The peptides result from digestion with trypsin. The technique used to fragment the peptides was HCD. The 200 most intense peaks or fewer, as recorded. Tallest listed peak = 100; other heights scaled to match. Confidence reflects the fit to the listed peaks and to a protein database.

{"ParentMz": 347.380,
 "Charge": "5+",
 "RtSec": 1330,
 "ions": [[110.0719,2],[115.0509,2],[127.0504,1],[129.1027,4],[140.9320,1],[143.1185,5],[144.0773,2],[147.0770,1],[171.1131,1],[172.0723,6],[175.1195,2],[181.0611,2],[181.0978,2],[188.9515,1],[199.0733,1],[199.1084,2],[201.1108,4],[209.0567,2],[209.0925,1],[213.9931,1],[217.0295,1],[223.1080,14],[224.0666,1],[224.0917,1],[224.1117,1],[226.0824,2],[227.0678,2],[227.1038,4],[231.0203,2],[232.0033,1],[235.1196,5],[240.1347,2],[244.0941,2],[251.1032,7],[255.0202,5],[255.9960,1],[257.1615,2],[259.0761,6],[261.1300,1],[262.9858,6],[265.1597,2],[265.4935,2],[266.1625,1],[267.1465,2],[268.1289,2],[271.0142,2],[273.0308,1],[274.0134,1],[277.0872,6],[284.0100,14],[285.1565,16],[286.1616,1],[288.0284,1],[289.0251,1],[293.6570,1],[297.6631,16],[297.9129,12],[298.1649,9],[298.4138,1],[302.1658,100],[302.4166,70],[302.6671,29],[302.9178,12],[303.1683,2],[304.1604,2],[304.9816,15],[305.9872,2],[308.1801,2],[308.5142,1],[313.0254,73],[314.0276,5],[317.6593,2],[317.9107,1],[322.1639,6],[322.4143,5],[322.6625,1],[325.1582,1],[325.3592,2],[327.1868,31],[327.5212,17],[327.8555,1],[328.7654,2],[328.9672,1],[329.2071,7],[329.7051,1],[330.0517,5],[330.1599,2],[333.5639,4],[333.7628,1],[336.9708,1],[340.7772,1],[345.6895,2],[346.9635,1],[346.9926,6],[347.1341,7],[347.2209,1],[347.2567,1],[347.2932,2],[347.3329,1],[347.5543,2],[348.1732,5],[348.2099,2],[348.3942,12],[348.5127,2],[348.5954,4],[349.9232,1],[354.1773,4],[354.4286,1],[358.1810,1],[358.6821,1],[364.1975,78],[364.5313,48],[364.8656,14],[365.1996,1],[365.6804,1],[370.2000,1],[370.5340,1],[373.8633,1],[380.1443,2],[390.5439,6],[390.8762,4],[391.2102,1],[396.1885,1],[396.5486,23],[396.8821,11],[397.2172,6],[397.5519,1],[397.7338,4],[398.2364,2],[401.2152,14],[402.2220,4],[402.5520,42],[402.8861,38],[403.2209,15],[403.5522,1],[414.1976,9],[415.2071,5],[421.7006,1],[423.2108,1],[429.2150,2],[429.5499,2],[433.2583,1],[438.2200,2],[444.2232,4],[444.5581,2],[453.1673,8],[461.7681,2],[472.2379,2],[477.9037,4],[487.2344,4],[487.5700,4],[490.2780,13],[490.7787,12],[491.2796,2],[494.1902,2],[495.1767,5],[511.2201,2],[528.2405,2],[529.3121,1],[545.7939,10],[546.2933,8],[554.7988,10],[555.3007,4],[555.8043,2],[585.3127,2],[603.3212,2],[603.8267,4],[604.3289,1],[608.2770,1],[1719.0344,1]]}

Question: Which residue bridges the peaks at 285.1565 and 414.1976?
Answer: Here the gap is 129.0411, a match for glutamate (E) with its residue mass of 129.0426.

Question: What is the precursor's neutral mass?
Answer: 1731.864 Da [(m/z − 1.00728) × 5].

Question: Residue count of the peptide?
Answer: It contains 16 residues.

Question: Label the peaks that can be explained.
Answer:
y11³⁺	402.55
y11³⁺+i	402.89
y9³⁺	327.19
y9³⁺+i	327.52
b3	285.16
y11³⁺+2i	403.22
y3	401.22
y9²⁺	490.28
y9²⁺+i	490.78
y10-H2O²⁺	545.79
y10²⁺	554.80
b4	414.20
y10-H2O²⁺+i	546.29
y5²⁺	329.21
b2	172.07
y6²⁺	397.73
y10²⁺+i	555.30
y3²⁺	201.11
y3+i	402.22
int(EGG-H2O)	226.08
y6³⁺	265.49
y9²⁺+2i	491.28
y6²⁺+i	398.24
y10²⁺+2i	555.80
a3	257.16
b5	528.24
y1	175.12
y11²⁺	603.32
b3-NH3	268.13
y8³⁺	308.18
a2	144.08
int(EGG)	244.09
b3-H2O	267.15
y4²⁺	265.16
H immonium	110.07
y8²⁺	461.77
b5-NH3	511.22
y2	304.16
b6-NH3	608.28
b4-H2O	396.19
y11³⁺+3i	403.55
b3+i	286.16
y10³⁺+i	370.53
y8³⁺+i	308.51
y4	529.31
y9³⁺+2i	327.86
y7²⁺	433.26
y10³⁺	370.20

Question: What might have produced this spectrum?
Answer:
1. NGLENPEGGAHKKPER - 99%

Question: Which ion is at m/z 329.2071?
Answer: The peak at m/z 329.2071 belongs to y5²⁺, i.e. the last 5 residues (KKPER), charge 2+.

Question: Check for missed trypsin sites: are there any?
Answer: 1 skipped, after K12.

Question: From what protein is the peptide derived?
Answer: DNA-binding protein RFX5 (RFX5, P48382), residues 268 to 283.

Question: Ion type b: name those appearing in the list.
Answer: b2, b3, b4 and b5.